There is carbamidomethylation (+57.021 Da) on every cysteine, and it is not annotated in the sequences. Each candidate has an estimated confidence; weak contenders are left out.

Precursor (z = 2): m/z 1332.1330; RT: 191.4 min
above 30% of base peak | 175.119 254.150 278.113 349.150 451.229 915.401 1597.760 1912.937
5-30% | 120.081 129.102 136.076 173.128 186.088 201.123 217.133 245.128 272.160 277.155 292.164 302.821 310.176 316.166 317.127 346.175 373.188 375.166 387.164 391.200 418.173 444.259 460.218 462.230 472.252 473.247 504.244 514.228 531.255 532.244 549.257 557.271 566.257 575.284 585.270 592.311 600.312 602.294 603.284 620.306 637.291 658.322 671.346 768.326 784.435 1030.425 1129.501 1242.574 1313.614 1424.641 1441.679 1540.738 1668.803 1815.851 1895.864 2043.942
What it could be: {"ASIYNAMPFAGVQALVDFMADFER": "99%"}
PTMs: none; Formula: C121H179N29O35S2; Theoretical neutral mass: 2662.2560 Da; Precursor error: -1.7 ppm; Explained intensity: 83%; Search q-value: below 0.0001; Protein match: Phosphoserine aminotransferase (serC, B4ET24); Species: Proteus mirabilis; Neutral mass: 2662.251 Da; Residues the ladder does not order: A1-I3, Y4-N5, F22-E23
Marked peaks: 175.119 -> y(1), 451.229 -> y(3), 566.257 -> y(4), 637.291 -> y(5), 768.326 -> y(6), 915.401 -> y(7), 1030.425 -> y(8), 1129.501 -> y(9), 1242.574 -> y(10), 1313.614 -> y(11), 1441.679 -> y(12), 1540.738 -> y(13), 1597.760 -> y(14), 1668.803 -> y(15), 1815.851 -> y(16), 1912.937 -> y(17), 2043.942 -> y(18), 272.160 -> b(3), 549.257 -> b(5), 620.306 -> b(6), 1424.641 -> y(12)-17, 1895.864 -> y(17)-17, 254.150 -> b(3)-18, 531.255 -> b(5)-18, 532.244 -> b(5)-17, 602.294 -> b(6)-18, 603.284 -> b(6)-17, 592.311 -> a(6), 173.128 -> internal-SI-28, 186.088 -> internal-NA, 201.123 -> internal-SI, 217.133 -> internal-PF-28, 245.128 -> internal-PF, 277.155 -> internal-IY, 278.113 -> internal-YN, 316.166 -> internal-PFA, 317.127 -> internal-NAM, 349.150 -> internal-YNA, 373.188 -> internal-PFAG, 462.230 -> internal-IYNA, 472.252 -> internal-PFAGV, 600.312 -> internal-PFAGVQ, 120.081 -> imm(F), 136.076 -> imm(Y)

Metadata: The study's record names Candida albicans and Proteus mirabilis HI4320. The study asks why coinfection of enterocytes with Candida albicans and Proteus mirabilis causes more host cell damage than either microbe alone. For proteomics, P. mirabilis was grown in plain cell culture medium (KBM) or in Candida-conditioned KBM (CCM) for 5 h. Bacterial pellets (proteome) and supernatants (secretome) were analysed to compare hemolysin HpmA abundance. Conditions of this sample: strain: HI4320; medium: KBM cell culture medium; treatment: none (unconditioned medium); time: 5 h. Peptides were generated by digestion with trypsin. The experiment used Q Exactive HF as its mass spectrometer.